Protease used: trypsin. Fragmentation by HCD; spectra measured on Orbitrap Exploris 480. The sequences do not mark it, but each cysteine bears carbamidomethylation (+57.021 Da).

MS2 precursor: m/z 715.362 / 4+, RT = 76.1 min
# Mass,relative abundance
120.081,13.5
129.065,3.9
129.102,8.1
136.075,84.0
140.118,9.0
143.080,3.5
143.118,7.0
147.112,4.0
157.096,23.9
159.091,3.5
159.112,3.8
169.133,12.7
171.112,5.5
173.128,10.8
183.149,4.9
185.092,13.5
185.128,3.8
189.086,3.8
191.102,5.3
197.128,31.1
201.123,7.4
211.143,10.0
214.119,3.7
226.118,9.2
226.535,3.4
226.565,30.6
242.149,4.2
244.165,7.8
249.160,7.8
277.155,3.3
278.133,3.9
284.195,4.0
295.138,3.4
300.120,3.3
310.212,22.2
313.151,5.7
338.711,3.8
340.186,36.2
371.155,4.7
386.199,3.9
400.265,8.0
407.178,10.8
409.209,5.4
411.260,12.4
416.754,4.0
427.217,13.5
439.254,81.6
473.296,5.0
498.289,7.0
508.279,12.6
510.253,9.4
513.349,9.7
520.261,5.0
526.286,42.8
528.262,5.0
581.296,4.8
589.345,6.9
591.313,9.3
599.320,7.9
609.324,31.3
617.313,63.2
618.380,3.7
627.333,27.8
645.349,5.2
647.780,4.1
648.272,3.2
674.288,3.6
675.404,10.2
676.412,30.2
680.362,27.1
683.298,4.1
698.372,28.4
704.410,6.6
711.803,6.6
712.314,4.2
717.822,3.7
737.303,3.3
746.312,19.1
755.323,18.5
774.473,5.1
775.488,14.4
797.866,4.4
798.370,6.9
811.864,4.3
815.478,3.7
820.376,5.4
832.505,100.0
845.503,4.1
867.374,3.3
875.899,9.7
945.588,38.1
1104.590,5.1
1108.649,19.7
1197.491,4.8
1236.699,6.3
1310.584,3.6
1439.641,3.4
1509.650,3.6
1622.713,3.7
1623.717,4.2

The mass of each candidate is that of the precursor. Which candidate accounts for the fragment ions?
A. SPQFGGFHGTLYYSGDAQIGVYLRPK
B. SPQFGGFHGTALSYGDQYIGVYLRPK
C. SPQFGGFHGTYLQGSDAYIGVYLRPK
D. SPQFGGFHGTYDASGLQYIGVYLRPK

D (SPQFGGFHGTYDASGLQYIGVYLRPK). Count of matched b and y ions: 13 for A, 19 for B, 15 for C and 23 for D.

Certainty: 0.99
Assigned peaks:
- imm(F), 120.081
- y1-18, 129.102
- imm(Y), 136.075
- y1, 147.112
- a2, 157.096
- b2, 185.092
- y2, 244.165
- b3-18, 295.138
- b3, 313.151
- y5(2+), 338.711
- y3, 400.265
- y7(2+), 416.754
- y8(2+), 473.296
- y4, 513.349
- b12(2+), 647.780
- b13-18(2+), 674.288
- y11(2+), 675.404
- y5, 676.412
- b13(2+), 683.298
- b15-18(2+), 746.312
- b15(2+), 755.323
- y6, 775.488
- b16(2+), 811.864
- y7-17, 815.478
- y7, 832.505
- b17-17(2+), 867.374
- b17(2+), 875.899
- y8, 945.588
- y9, 1108.649
- y10, 1236.699
- b15, 1509.650
- b16, 1622.713
- b16 iso1, 1623.717